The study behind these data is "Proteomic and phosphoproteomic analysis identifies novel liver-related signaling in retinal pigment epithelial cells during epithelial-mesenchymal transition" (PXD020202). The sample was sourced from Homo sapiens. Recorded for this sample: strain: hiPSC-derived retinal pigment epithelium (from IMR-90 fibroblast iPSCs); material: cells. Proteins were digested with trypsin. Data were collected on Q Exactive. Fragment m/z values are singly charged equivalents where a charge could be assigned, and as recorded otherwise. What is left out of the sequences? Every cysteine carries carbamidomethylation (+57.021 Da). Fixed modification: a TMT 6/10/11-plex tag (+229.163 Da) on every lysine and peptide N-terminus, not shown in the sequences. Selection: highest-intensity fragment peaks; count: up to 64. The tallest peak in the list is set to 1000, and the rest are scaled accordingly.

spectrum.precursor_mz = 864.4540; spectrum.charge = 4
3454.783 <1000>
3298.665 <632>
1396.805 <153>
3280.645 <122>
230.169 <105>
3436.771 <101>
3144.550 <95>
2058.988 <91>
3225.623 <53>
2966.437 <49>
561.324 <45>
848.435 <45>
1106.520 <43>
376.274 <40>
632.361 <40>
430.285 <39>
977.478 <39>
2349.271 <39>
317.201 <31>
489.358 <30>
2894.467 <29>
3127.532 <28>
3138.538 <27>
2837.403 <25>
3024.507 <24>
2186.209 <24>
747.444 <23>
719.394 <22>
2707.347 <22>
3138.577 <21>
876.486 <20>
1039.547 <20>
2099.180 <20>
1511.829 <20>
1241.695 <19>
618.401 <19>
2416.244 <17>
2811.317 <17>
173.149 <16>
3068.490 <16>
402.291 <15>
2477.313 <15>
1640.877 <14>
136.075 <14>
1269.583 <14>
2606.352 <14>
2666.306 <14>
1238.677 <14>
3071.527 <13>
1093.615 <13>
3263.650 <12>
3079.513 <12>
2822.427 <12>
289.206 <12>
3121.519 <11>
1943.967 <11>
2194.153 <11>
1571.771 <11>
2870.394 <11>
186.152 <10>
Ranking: {"SLMASEEEYSTKEDKYEEEIK": "confident, 99%"}
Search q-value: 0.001
Measured neutral mass: 3453.787 Da
Identified fragments: {"136.075": "Imm-Y", "230.169": "cleaved tag", "289.206": "a1+", "317.201": "b1+", "376.274": "y1+", "402.291": "a2+", "430.285": "b2+", "489.358": "y2+", "561.324": "b3+", "618.401": "y3+", "632.361": "b4+", "719.394": "b5+", "747.444": "y4+", "848.435": "b6+", "876.486": "y5+", "977.478": "b7+", "1039.547": "y6+", "1093.615": "y12++", "1106.520": "b8+", "1269.583": "b9+", "1396.805": "y7+", "1511.829": "y8+", "1640.877": "y9+", "1943.967": "b13+", "2058.988": "b14+", "2099.180": "y11+", "2186.209": "y12+", "2349.271": "y13+", "2416.244": "b15+", "2837.403": "b18+", "2894.467": "y18+", "2966.437": "b19+", "3079.513": "b20+", "3138.577": "y20+", "3454.783": "precursor+"}